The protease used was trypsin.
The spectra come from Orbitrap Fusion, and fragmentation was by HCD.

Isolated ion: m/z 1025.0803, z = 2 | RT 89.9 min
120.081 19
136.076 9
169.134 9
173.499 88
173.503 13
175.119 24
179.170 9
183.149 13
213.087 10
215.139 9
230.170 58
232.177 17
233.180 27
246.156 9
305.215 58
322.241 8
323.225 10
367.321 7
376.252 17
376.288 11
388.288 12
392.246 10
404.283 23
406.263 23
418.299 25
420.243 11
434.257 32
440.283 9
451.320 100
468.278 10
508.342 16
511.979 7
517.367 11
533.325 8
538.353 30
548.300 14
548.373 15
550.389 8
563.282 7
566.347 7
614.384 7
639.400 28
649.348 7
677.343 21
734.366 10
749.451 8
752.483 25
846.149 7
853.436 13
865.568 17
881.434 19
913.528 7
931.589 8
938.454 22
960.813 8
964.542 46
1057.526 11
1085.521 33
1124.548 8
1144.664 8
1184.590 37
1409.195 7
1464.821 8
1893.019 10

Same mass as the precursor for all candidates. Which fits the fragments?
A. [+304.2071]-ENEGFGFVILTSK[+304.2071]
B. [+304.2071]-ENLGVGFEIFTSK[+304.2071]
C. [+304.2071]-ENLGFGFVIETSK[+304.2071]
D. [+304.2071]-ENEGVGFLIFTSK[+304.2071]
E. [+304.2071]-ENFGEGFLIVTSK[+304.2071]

Choice A ([+304.2071]-ENEGFGFVILTSK[+304.2071]).

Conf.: firm
Explained peaks: 120.081 (imm(F)), 305.215 (whole tag), 406.263 (a1), 434.257 (b1), 451.320 (y1), 538.353 (y2), 548.300 (b2), 639.400 (y3), 649.348 (a3), 677.343 (b3), 734.366 (b4), 752.483 (y4), 853.436 (a5), 865.568 (y5), 881.434 (b5), 938.454 (b6), 1057.526 (a7), 1085.521 (b7), 1184.590 (b8)